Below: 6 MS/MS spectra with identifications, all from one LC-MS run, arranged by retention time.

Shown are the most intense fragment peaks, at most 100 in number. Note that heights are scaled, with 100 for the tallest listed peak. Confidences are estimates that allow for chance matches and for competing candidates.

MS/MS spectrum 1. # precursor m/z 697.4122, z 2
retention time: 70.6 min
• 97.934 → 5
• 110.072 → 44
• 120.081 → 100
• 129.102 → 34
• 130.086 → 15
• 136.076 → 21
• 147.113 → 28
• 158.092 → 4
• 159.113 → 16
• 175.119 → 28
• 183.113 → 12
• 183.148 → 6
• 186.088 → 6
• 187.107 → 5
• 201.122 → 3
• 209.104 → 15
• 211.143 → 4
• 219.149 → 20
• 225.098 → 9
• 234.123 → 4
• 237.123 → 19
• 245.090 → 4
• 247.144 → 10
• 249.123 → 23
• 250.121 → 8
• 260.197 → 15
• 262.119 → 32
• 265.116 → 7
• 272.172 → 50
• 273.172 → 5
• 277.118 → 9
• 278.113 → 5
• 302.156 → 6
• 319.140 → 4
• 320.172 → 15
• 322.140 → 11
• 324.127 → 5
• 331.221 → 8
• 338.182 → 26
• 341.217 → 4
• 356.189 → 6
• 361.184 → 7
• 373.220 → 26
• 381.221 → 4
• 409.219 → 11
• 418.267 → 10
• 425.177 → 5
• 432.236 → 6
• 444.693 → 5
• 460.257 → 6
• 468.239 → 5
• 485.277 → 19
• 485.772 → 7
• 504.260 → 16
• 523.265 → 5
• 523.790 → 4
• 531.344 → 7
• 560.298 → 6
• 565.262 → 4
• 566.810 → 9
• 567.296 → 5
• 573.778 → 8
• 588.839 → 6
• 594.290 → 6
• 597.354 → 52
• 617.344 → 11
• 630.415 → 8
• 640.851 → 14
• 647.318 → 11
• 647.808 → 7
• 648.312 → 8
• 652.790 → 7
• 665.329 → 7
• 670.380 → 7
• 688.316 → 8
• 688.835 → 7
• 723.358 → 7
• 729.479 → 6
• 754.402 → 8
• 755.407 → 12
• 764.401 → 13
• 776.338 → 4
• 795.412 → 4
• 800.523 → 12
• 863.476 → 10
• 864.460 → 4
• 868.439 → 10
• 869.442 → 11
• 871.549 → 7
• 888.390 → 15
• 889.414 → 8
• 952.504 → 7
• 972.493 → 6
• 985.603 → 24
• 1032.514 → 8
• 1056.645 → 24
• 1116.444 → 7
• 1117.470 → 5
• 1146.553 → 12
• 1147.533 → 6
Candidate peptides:
1. LSHANAAVVLSAIK (99%)
Elemental formula: C62H108N18O18
Mass error: +0.7 ppm
Ion assignments: 110.07: immonium H | 129.10: y1-H2O | 130.09: y1-NH3 | 147.11: y1 | 183.11: b2-H2O | 201.12: b2 | 260.20: y2 | 320.17: b3-H2O | 338.18: b3 | 341.22: AAVV internal | 356.19: NAAV internal | 381.22: a4 | 409.22: b4 | 418.27: y4 | 432.24: b9++ | 523.27: b5 | 523.79: b11-NH3++ | 531.34: y5 | 588.84: y12-NH3++ | 594.29: b6 | 597.35: y12++ | 630.42: y6 | 647.32: b7-H2O | 648.31: b7-NH3 | 665.33: b7 | 729.48: y7 | 764.40: b8 | 800.52: y8 | 863.48: b9 | 871.55: y9 | 985.60: y10 | 1056.65: y11

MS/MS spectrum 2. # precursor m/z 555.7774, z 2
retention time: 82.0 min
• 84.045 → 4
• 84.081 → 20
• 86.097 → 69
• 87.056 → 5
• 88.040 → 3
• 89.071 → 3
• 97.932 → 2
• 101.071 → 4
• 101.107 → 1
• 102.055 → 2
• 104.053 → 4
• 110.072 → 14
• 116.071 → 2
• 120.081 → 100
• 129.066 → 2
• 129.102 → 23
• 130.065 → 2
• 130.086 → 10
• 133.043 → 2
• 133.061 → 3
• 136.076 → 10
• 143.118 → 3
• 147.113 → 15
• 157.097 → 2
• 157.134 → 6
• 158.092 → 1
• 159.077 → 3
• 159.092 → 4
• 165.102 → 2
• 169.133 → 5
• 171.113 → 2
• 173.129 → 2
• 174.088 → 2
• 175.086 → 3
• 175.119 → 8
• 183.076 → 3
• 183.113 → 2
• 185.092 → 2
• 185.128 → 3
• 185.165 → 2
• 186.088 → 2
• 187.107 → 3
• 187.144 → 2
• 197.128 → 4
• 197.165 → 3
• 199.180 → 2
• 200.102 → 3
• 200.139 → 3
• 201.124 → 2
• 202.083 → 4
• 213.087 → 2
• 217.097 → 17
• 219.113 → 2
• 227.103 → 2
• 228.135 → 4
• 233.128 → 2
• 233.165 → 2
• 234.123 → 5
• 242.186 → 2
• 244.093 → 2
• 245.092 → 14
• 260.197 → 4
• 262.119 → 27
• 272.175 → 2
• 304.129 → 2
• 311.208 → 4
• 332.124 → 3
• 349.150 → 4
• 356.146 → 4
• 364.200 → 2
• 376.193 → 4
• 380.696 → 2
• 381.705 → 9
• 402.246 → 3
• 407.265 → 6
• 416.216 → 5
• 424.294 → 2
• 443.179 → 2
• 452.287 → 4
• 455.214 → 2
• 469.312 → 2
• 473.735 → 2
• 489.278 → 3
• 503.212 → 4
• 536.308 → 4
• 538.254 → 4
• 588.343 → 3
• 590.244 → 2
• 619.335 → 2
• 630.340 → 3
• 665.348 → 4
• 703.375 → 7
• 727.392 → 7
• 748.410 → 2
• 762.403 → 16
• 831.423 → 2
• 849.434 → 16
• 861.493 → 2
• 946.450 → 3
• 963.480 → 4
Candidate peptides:
1. FNSPEEFLK (99%)
Elemental formula: C52H75N11O16
Mass error: +0.8 ppm
Ion assignments: 84.05: immonium E-H2O | 84.08: immonium K-NH3 | 86.10: immonium L/I | 87.06: immonium N | 101.11: immonium K | 102.06: immonium E | 120.08: immonium F | 129.10: y1-H2O | 130.09: y1-NH3 | 147.11: y1 | 157.10: SP-CO internal | 174.09: NS-CO internal | 185.09: SP internal | 202.08: NS internal | 227.10: PE internal | 234.12: a2 | 242.19: y2-H2O | 245.09: b2-NH3 | 260.20: y2 | 262.12: b2 | 332.12: b3-NH3 | 349.15: b3 | 356.15: PEE internal | 381.71: y6++ | 407.27: y3 | 416.22: y7-H2O++ | 443.18: SPEE internal | 503.21: PEEF internal | 536.31: y4 | 665.35: y5 | 762.40: y6 | 831.42: y7-H2O | 849.43: y7 | 946.45: y8-NH3 | 963.48: y8

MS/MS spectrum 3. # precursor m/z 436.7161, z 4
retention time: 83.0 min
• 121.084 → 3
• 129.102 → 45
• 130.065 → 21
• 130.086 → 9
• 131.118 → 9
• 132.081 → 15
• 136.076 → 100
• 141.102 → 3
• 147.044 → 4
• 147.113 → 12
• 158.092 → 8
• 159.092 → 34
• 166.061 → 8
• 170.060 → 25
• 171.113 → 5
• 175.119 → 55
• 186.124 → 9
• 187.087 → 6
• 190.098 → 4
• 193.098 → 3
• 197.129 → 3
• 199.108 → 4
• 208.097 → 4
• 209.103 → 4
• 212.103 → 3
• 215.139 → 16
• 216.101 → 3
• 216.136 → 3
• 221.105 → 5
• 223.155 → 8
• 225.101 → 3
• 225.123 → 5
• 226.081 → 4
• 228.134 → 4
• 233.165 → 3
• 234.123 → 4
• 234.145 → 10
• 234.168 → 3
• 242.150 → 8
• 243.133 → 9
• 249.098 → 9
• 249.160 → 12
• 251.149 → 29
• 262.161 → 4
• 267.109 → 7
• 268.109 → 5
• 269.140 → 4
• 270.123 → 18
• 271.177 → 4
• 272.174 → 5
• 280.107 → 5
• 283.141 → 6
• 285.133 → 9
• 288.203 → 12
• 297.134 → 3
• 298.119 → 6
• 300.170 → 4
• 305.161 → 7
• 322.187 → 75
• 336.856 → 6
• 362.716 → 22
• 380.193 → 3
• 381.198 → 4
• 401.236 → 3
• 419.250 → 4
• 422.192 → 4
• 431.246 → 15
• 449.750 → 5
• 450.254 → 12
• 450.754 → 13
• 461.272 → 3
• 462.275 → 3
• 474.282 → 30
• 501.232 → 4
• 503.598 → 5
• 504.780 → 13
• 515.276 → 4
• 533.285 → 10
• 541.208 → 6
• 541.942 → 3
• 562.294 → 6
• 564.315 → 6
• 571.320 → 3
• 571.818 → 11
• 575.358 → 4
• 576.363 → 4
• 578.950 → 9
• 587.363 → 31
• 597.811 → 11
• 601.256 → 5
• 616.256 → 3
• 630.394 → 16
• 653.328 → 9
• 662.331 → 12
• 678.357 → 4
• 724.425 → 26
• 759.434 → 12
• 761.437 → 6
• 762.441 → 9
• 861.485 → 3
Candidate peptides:
1. IHAPNPTDGYNEIFR (90%)
Elemental formula: C78H114N22O24
Mass error: -1.3 ppm
Ion assignments: 136.08: immonium Y | 158.09: y1-NH3 | 175.12: y1 | 223.16: a2 | 251.15: b2 | 283.14: APN internal | 305.16: y2-NH3 | 322.19: b3 | 380.19: APNP internal | 515.28: b5-H2O | 533.29: b5 | 564.32: y4 | 678.36: y5

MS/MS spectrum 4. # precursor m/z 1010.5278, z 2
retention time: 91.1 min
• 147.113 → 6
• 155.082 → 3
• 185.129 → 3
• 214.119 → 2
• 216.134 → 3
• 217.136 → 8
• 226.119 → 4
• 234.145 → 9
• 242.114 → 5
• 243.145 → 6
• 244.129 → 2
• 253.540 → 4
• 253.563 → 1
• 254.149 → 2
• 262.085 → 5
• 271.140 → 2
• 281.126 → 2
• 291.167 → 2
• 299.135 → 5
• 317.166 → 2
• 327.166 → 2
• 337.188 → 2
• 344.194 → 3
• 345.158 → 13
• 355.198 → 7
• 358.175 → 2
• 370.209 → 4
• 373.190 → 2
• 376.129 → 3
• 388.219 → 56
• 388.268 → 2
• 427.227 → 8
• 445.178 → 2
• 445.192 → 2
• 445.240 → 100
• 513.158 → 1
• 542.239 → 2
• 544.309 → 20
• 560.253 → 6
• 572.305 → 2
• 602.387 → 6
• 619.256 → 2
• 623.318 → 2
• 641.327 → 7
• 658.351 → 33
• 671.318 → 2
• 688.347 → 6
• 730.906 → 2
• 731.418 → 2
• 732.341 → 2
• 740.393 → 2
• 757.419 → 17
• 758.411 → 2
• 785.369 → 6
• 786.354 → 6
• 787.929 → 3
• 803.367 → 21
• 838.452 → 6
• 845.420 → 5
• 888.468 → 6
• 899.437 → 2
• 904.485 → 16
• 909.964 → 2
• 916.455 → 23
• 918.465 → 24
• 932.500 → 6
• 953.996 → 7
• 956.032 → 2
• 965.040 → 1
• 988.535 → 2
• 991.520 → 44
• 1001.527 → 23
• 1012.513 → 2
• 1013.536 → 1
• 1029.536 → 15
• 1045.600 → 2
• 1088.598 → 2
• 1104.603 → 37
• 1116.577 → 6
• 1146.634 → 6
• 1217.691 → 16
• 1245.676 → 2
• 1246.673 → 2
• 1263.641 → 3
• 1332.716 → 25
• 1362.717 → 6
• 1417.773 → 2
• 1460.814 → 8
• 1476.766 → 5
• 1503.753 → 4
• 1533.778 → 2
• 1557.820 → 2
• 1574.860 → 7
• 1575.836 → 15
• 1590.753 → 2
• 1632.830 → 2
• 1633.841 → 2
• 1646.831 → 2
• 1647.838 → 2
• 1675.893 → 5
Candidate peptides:
1. LAC[+57.0215]TNKDILSFVNVGPGSK (99%)
Elemental formula: C88H146N24O28S
Mass error: -2.4 ppm
Ion assignments: 147.11: y1 | 155.08: GP internal | 185.13: b2 | 214.12: VN internal | 216.13: y2-H2O | 234.15: y2 | 242.11: PGS internal | 243.15: NK internal | 244.13: KD internal | 254.15: VGP internal | 262.09: C[+57.0215]T internal | 271.14: NVG internal | 291.17: y3 | 299.14: GPGS internal | 317.17: a3 | 344.19: TNK internal | 345.16: b3 | 358.18: NKD internal | 370.21: y4-H2O | 376.13: C[+57.0215]TN internal | 388.22: y4 | 427.23: y5-H2O | 445.24: y5 | 542.24: b5-H2O | 544.31: y6 | 560.25: b5 | 623.32: b11-H2O++ | 641.33: y7-NH3 | 658.35: y7 | 671.32: b6-NH3 | 688.35: b6 | 730.91: y14++ | 740.39: y8-NH3 | 757.42: y8 | 785.37: b7-H2O | 786.35: b7-NH3 | 787.93: y15++ | 803.37: b7 | 838.45: y16++ | 899.44: b8-NH3 | 904.49: y9 | 909.96: y17-NH3++ | 916.46: b8 | 918.47: y17++ | 954.00: y18++ | 991.52: y10 | 1001.53: precursor-H2O++ | 1012.51: b9-NH3 | 1029.54: b9 | 1104.60: y11 | 1116.58: b10 | 1217.69: y12 | 1263.64: b11 | 1332.72: y13 | 1362.72: b12 | 1460.81: y14 | 1476.77: b13 | 1557.82: b14-H2O | 1574.86: y15 | 1575.84: b14 | 1632.83: b15 | 1633.84: b15 13C | 1675.89: y16

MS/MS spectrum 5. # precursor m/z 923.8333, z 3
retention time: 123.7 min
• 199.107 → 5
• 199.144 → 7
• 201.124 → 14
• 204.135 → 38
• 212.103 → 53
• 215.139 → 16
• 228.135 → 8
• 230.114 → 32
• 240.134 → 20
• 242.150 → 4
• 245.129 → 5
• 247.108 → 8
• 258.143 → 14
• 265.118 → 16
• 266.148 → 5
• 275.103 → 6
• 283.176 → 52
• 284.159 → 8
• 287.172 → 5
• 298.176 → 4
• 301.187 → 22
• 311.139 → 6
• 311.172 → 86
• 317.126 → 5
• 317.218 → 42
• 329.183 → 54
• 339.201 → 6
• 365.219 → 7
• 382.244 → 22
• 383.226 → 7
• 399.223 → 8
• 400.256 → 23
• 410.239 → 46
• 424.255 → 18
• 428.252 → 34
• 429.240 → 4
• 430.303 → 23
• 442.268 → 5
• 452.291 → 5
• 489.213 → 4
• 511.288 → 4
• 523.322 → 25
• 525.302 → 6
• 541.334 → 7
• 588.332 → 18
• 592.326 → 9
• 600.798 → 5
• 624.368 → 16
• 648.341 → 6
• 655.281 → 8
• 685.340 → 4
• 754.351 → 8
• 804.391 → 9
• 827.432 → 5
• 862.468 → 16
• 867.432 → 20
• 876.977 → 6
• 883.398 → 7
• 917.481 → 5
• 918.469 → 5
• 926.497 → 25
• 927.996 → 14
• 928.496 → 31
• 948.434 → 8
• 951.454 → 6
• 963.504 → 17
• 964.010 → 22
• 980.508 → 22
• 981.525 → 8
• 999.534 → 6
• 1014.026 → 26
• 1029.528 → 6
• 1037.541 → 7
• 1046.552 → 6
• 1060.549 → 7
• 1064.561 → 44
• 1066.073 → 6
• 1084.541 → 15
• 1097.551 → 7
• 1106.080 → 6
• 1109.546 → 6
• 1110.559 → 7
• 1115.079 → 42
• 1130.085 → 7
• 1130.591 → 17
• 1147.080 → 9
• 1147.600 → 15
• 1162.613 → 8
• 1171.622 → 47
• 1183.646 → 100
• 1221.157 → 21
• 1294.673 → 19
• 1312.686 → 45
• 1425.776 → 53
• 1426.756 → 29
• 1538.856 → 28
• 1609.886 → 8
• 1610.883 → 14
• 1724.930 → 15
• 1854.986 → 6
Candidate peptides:
1. AGTVVLTTTAMNALLEPYHEQVILGK (99%)
Elemental formula: C124H205N31O38S
Mass error: -0.1 ppm
Ion assignments: 199.14: VV internal | 201.12: TV internal | 204.14: y2 | 212.10: b3-H2O | 215.14: LT internal | 228.14: QV internal | 230.11: b3 | 240.13: GTV-H2O internal | 258.14: GTV internal | 301.19: a4 | 311.17: b4-H2O | 317.13: AMN internal | 317.22: y3 | 329.18: b4 | 400.26: a5 | 410.24: b5-H2O | 428.25: b5 | 430.30: y4 | 523.32: b6-H2O | 541.33: b6 | 592.33: y10++ | 624.37: b7-H2O | 648.34: y11-NH3++ | 655.28: PYHEQ internal | 754.35: PYHEQV internal | 862.47: y15++ | 928.00: y16++ | 928.50: y16++ 13C | 963.50: y17++ | 964.01: y17++ 13C | 1014.03: y18++ | 1046.55: b11 | 1064.56: y19++ | 1106.08: y20-H2O++ | 1115.08: y20++ | 1162.61: y21-H2O++ | 1171.62: y21++ | 1183.65: y10 | 1221.16: y22++ | 1294.67: y11-H2O | 1312.69: y11 | 1425.78: y12 | 1538.86: y13 | 1609.89: y14 | 1610.88: y14 13C | 1854.99: y16

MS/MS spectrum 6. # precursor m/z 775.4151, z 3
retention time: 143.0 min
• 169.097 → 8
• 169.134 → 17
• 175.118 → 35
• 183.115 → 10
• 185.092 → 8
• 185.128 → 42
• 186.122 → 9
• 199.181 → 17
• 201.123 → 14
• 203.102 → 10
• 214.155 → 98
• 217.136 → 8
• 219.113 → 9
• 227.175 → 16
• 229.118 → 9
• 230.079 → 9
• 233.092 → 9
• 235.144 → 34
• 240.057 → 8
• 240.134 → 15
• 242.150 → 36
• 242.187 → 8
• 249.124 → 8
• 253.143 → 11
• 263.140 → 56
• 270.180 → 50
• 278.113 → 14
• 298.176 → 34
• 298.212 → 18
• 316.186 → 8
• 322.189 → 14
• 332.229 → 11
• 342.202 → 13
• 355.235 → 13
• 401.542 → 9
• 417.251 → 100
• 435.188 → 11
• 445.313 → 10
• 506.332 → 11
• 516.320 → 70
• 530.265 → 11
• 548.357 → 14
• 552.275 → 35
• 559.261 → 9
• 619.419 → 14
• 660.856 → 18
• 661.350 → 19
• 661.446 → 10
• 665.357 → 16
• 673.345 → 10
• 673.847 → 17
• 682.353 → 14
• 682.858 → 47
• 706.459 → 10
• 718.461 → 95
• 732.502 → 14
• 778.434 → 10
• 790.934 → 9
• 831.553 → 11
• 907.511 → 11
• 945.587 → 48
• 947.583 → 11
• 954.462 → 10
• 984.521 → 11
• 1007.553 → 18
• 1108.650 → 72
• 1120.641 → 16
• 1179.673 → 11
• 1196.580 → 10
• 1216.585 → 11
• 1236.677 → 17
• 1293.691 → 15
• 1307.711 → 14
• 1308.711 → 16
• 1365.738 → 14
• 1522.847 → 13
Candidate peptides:
1. VYVQQNGVDNVYNLGLILFR (90%)
Elemental formula: C107H166N28O30
Mass error: -3.9 ppm
Ion assignments: 175.12: y1 | 235.14: a2 | 263.14: b2 | 322.19: y2 | 548.36: y4 | 661.45: y5 | 718.46: y6 | 831.55: y7 | 945.59: y8 | 1108.65: y9 | 1216.59: b11

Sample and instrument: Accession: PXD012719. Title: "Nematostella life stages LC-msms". Sample species: Nematostella vectensis. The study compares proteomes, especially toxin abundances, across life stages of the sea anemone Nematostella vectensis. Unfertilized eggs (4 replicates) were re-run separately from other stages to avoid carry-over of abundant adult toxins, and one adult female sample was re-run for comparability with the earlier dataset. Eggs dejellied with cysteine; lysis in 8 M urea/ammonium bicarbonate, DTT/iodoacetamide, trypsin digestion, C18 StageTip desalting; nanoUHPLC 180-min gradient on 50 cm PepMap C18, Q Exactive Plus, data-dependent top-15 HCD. The digestion used trypsin. Fragmentation technique: HCD.